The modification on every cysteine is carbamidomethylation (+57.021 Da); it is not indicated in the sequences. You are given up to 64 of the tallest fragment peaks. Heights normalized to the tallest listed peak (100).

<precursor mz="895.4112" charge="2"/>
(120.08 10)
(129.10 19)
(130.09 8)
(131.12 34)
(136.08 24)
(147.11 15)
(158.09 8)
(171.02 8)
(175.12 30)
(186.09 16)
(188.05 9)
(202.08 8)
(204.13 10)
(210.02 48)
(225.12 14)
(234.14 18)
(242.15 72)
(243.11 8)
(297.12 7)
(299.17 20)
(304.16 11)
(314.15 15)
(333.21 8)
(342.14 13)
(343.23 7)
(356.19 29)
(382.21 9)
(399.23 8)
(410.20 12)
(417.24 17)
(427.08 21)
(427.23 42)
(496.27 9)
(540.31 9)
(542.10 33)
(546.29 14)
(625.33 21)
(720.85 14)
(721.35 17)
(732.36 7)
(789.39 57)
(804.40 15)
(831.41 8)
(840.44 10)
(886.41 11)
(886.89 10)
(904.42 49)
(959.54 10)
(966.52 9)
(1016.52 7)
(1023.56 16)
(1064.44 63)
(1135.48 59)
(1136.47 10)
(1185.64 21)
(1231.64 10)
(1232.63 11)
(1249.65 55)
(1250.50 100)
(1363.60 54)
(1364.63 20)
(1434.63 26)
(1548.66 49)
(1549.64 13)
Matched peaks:
| m/z | ion |
|---|---|
| 175.12 | y1 +R |
| 304.16 | y2 +E |
| 417.24 | y3 +L |
| 546.29 | y4 +E |
| 732.36 | y5 +W |
| 789.39 | y6 +G |
| 904.42 | y7 +N[Deamidated] |
| 1064.44 | y8 +C |
| 1135.48 | y9 +A |
| 1250.50 | y10 +D |
| 1363.60 | y11 +L |
| 1434.63 | y12 +A |
| 1548.66 | y13 +N |
| 242.15 | b2 +LQ |
| 356.19 | b3 +N |
| 427.23 | b4 +A |
| 540.31 | b5 +L |
| 886.41 | b8 +DAC |
| 158.09 | y1-NH3 |
| 399.23 | y3-H2O |
| 225.12 | b2-NH3 |
| 410.20 | b4-NH3 |
| 886.89 | parent-NH3++ |
| 186.09 | NA internal |
| 243.11 | QN internal |
| 299.17 | NAL internal |
| 314.15 | QNA internal |
Candidates:
#1 LQNALDACN[Deamidated]GWELER - high
PTMs: deamidation on N9
Chemical formula: C75H116N22O27S
Calculated mass: 1788.8101 Da
Error: -1.3 ppm
Backbone bonds with an ion: 13 of 14
Protein: ABC transporter domain-containing protein (AXG93_531s1170, A0A176VP08)
Precursor neutral mass: 1788.808 Da
Order taken from the database: L1-Q2

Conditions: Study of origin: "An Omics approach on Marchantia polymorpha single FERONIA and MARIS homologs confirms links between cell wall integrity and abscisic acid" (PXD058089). The specimen is from Marchantia polymorpha. Experimental condition: run type: fraction series; material: thallus with rhizoids; pooled conditions: Tak-1, Tak-2, Mpfer-1, Mpmri-1; extract: strong cation exchange fractionation; fraction: SCX fraction 5. The peptides come from proteins digested with trypsin. Instrument used: Q Exactive Plus. Fragmentation used: HCD.